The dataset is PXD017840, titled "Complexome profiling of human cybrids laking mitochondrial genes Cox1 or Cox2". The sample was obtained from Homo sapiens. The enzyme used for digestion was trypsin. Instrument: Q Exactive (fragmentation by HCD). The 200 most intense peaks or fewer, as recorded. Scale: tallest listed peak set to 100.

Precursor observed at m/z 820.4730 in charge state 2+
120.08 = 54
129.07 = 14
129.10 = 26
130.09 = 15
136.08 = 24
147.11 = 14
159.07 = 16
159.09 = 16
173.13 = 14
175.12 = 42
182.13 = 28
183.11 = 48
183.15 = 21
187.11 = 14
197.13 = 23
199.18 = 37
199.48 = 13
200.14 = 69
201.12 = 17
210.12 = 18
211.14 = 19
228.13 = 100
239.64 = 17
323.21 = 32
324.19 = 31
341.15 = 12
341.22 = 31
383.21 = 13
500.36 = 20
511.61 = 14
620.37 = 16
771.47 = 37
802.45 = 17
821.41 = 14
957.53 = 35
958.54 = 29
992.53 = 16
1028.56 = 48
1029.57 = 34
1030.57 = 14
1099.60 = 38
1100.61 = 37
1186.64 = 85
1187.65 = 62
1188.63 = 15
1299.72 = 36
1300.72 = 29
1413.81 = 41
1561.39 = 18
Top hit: QVLLSAAE[+57.0215]AAEVILR (confidence 75%)
Precursor neutral mass: 1638.931 Da
Interpreted peaks:
175.12  y1
500.36  y4
771.47  y7
957.53  y8
1028.56  y9
1099.60  y10
1186.64  y11
1299.72  y12
228.13  b2
341.22  b3
210.12  b2-18
323.21  b3-18
324.19  b3-17
200.14  a2
159.07  int(SA)
173.13  int(LS-28)
183.11  int(LS-18)
201.12  int(LS)
958.54  y8 13C
1029.57  y9 13C
1030.57  y9 13C2
1100.61  y10 13C
1187.65  y11 13C
1300.72  y12 13C